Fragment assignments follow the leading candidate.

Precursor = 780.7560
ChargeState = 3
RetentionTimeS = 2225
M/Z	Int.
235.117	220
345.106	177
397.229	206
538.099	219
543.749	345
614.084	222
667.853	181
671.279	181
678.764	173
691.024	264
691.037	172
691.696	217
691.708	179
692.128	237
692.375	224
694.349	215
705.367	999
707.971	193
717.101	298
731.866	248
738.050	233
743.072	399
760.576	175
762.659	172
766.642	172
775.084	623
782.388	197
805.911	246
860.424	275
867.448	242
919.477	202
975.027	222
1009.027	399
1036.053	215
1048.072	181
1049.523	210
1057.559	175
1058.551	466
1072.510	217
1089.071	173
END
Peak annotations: y17 2+ 1009.027, y18 2+ +P 1057.559, y19 3+ +L 743.072, y15-H2O 2+ 867.448, prec-NH3 3+ 775.084
Possible identities:
- LLPHKVFEGNRPTNSIVFTK[+43.0058]: 25%
- LLPHK[+43.0058]VFEGNRPTNSIVFTK: 10%
These differ only in where the modification sits.
Measured neutral mass: 2339.246 Da

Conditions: Sample conditions: organism: Macaca fascicularis; material: sperm. Proteins were cut into peptides with trypsin. The data come from timsTOF Pro.